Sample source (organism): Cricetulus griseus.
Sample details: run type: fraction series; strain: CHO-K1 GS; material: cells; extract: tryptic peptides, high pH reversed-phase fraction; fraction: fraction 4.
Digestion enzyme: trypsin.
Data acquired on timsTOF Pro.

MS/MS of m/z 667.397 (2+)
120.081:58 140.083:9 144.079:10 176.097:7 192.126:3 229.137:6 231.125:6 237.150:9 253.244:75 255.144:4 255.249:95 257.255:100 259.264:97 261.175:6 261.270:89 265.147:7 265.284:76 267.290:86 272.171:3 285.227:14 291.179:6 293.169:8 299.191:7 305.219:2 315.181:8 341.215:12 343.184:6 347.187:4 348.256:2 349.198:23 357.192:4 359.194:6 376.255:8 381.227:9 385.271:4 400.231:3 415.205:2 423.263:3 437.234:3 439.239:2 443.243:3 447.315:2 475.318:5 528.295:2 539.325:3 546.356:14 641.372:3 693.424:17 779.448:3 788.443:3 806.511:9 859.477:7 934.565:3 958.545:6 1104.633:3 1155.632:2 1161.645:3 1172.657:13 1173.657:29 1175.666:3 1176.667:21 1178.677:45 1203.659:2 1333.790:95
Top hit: [TMTpro]-AVAFLQQPR
How sure: 90%
Other candidates: none in contention
Mods: a TMTpro tag on the N-terminus | Formula: C55[13C]7H101N15[15N]2O15 | Cleavages seen: 7 of 8 | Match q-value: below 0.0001 | Observed mass: 1332.779 Da
Marked peaks:
  1333.790 precursor
  120.081 immonium F
  693.424 b4
  546.356 b3
  806.511 b5
  376.255 b1
  859.477 y7
  958.545 y8
  475.318 b2
  255.144 y2-NH3
  934.565 b6
  641.372 y5
  400.231 y3
  788.443 y6
  272.171 y2
  348.256 a1